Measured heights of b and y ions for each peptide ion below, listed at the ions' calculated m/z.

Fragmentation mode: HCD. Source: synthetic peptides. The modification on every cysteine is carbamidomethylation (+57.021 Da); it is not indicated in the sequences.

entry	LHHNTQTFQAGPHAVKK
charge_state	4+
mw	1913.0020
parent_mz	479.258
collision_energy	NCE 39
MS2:
147.11   100 "y1+" / 251.15   86 "b2+" / 251.63   19 "b4++" / 275.21   53 "y2+"
291.69   8 "y5++" / 302.15   39 "b5++" / 340.22   8 "y6++" / 366.18   15 "b6++"
368.73   15 "y7++" / 374.28   11 "y3+" / 388.21   64 "b3+" / 404.25   23 "y8++"
416.71   15 "b7++" / 445.31   38 "y4+" / 502.25   20 "b4+" / 541.81   16 "y10++"
582.37   24 "y5+" / 592.33   9 "y11++" / 603.30   23 "b5+" / 679.42   36 "y6+"
731.36   9 "b6+" / 736.45   40 "y7+" / 807.48   63 "y8+" / 935.54   17 "y9+"

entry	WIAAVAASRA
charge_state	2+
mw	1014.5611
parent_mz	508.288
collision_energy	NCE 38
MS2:
246.16   1 "y2+" / 300.17   14 "b2+" / 333.19   3 "y3+" / 371.21   8 "b3+"
404.23   11 "y4+" / 442.24   2 "b4+" / 475.26   21 "y5+" / 541.31   1 "b5+"
574.33   20 "y6+" / 645.37   39 "y7+" / 716.40   100 "y8+" / 829.49   15 "y9+"

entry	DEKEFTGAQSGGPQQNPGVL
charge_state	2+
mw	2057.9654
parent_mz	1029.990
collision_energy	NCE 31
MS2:
231.17   11 "y2+" / 245.08   2 "b2+" / 288.19   3 "y3+" / 373.17   3 "b3+"
385.24   100 "y4+" / 499.29   11 "y5+" / 502.21   11 "b4+" / 627.35   2 "y6+"
649.28   11 "b5+" / 716.82   3 "b14++" / 750.33   8 "b6+" / 780.85   5 "b15++"
807.35   4 "b7+" / 837.87   6 "b16++" / 852.46   6 "y8+" / 878.39   9 "b8+"
909.48   3 "y9+" / 914.91   3 "b18++" / 964.44   6 "b19++" / 1006.45   10 "b9+"
1053.53   4 "y11+" / 1093.48   6 "b10+" / 1150.50   3 "b11+" / 1207.52   6 "b12+"
1432.63   4 "b14+" / 1560.69   2 "b15+" / 1674.74   3 "b16+"

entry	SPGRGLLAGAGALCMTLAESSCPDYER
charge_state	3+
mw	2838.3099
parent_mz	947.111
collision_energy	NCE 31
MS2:
175.12   48 "y1+" / 185.09   9 "b2+" / 304.16   12 "y2+" / 467.22   46 "y3+"
469.26   32 "b11++" / 504.78   45 "b12++" / 561.32   12 "b13++" / 568.32   13 "b6+"
641.34   28 "b14++" / 679.30   77 "y5+" / 681.40   16 "b7+" / 706.86   11 "b15++"
752.44   11 "b8+" / 809.46   16 "b9+" / 839.34   33 "y6+" / 880.50   24 "b10+"
937.52   23 "b11+" / 1008.56   43 "b12+" / 1013.40   80 "y8+" / 1121.64   52 "b13+"
1142.44   71 "y9+" / 1213.48   100 "y10+" / 1281.67   19 "b14+" / 1326.56   31 "y11+"
1427.61   29 "y12+"

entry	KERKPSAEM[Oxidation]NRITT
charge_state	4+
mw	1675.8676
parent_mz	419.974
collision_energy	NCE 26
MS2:
120.07   38 "y1+" / 221.11   11 "y2+" / 309.51   1 "b8+++" / 320.20   1 "b5++"
334.20   1 "y3+" / 358.52   1 "b9+++" / 363.72   1 "b6++" / 399.24   3 "b7++"
414.25   1 "b3+" / 421.88   1 "y11+++" / 448.57   73 "b11+++" / 463.76   8 "b8++"
486.26   48 "b12+++" / 490.30   1 "y4+" / 519.94   100 "b13+++" / 537.27   2 "b9++"
542.34   1 "b4+" / 594.30   1 "b10++" / 604.34   3 "y5+" / 632.32   1 "y11++"
672.35   2 "b11++" / 728.89   3 "b12++"

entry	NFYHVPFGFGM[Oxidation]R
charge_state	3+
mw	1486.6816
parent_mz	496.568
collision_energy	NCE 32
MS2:
175.12   9 "y1+" / 190.09   2 "y3++" / 262.12   11 "b2+" / 263.63   19 "y4++"
281.62   2 "b4++" / 292.14   3 "y5++" / 322.15   5 "y2+" / 331.16   3 "b5++"
365.67   1 "y6++" / 379.18   76 "y3+" / 379.68   1 "b6++" / 414.20   16 "y7++"
425.18   9 "b3+" / 463.73   1 "y8++" / 526.24   30 "y4+" / 532.26   2 "y9++"
562.24   41 "b4+" / 583.27   100 "y5+" / 613.79   2 "y10++" / 661.31   43 "b5+"
687.33   1 "y11++" / 730.33   24 "y6+" / 758.36   3 "b6+" / 827.39   66 "y7+"
905.43   1 "b7+" / 926.46   11 "y8+" / 962.45   3 "b8+"

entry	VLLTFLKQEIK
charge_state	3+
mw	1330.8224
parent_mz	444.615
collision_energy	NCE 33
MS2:
147.11   79 "y1+" / 213.16   49 "b2+" / 260.20   62 "y2+" / 379.74   7 "y6++"
453.28   63 "y7++" / 503.80   100 "y8++" / 517.30   36 "y4+" / 560.34   81 "y9++"
616.88   54 "y10++" / 645.39   67 "y5+" / 758.48   62 "y6+" / 905.55   74 "y7+"
1006.59   65 "y8+"

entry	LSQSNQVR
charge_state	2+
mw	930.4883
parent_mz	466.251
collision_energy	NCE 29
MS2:
175.12   33 "y1+" / 201.12   21 "b2+" / 274.19   8 "y2+" / 516.29   11 "y4+"
603.32   100 "y5+" / 731.38   60 "y6+" / 818.41   83 "y7+"

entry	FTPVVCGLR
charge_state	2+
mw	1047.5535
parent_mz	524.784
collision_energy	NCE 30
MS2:
175.12   5 "y1+" / 249.12   14 "b2+" / 288.20   1 "y2+" / 302.67   1 "y5++"
345.22   3 "y3+" / 352.20   1 "y6++" / 400.73   100 "y7++" / 445.24   1 "b4+"
451.25   4 "y8++" / 505.26   16 "y4+" / 604.32   50 "y5+" / 703.39   15 "y6+"
800.44   69 "y7+" / 901.49   2 "y8+"

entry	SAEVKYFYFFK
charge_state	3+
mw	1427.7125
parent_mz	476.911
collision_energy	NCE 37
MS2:
147.11   70 "y1+" / 159.08   73 "b2+" / 288.12   22 "b3+" / 294.18   100 "y2+"
387.19   6 "b4+" / 441.25   64 "y3+" / 515.28   1 "b5+" / 521.77   13 "y7++"
568.28   1 "b9++" / 571.31   1 "y8++" / 604.31   48 "y4+" / 678.35   7 "b6+"
751.38   41 "y5+" / 825.41   3 "b7+" / 914.44   55 "y6+" / 1042.54   19 "y7+"
1141.61   3 "y8+"